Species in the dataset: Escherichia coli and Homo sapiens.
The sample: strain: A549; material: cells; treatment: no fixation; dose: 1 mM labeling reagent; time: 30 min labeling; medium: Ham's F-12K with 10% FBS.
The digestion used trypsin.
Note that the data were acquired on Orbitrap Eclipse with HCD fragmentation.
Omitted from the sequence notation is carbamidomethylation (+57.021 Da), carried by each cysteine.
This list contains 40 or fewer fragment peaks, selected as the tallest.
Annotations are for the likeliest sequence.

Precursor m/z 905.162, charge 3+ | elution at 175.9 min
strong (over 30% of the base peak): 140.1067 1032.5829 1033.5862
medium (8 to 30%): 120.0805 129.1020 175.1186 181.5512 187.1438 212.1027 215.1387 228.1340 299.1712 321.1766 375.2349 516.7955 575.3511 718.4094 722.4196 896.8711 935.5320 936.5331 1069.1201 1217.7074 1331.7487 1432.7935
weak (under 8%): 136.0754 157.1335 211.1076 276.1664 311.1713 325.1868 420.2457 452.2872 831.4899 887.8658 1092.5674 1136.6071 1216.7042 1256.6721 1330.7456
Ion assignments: 175.1186 (y1 +R), 276.1664 (y2 +T), 375.2349 (y3 +V), 575.3511 (y5 +TV), 722.4196 (y6 +F), 1032.5829 (y9 +PNV), 516.7955 (y9^2+), 1216.7042 (y10 +K[Propionyl]), 1330.7456 (y11 +N), 228.1340 (b2 +VQ), 299.1712 (b3 +A), 935.5320 (b9), 211.1076 (b2-NH3), 212.1027 (internal GPG), 311.1713 (internal PNV), 325.1868 (internal GPGL), 452.2872 (internal PGLK[Propionyl]), 120.0805 (imm. F), 1033.5862 (y9 isotope)
Likeliest peptide: VQAQGPGLK[Propionyl]EAFTNK[Propionyl]PNVFTVVTR
Probability correct: 35%
Measured neutral mass: 2712.464 Da